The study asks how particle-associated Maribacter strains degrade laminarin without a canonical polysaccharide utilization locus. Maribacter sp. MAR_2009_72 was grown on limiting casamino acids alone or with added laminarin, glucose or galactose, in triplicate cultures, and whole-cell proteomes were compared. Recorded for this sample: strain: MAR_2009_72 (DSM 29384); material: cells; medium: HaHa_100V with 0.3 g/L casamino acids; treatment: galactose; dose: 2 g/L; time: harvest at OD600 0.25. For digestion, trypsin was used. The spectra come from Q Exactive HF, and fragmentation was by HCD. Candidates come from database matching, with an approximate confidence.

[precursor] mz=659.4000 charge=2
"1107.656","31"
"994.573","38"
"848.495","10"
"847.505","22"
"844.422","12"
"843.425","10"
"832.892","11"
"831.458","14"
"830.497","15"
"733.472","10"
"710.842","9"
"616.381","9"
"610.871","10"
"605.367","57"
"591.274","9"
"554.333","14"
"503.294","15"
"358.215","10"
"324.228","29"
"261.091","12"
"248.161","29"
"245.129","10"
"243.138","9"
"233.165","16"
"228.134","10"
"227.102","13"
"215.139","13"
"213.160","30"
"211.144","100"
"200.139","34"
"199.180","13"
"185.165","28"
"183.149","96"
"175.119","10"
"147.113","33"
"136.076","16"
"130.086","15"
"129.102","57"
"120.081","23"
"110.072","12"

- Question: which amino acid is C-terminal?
  Lysine (K)

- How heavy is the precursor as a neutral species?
  In daltons, 1316.785, from (m/z − 1.00728) × 2.

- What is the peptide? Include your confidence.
  PLLFNKPFITK (0.99)

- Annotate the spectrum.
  {"211.144": "b2", "183.149": "a2", "129.102": "y1-H2O", "605.367": "y5", "994.573": "y8", "147.113": "y1", "1107.656": "y9", "248.161": "y2", "324.228": "b3", "120.081": "immonium F", "847.505": "y7", "130.086": "y1-NH3", "554.333": "y9++", "215.139": "internal IT", "610.871": "y10++", "245.129": "internal PF", "358.215": "internal PFI"}

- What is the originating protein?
  dolichyl-phosphate beta-glucosyltransferase (SAMN05192540_2362, A0A1H4PSU6, Maribacter dokdonensis), residues 309 to 319.

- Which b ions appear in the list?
  b2 and b3.

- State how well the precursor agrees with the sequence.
  The error is -0.1 ppm, given a calculated m/z of 659.4001.

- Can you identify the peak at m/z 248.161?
  The annotation at m/z 248.161 is y2, which stands for the last 2 residues (TK), charge 1+.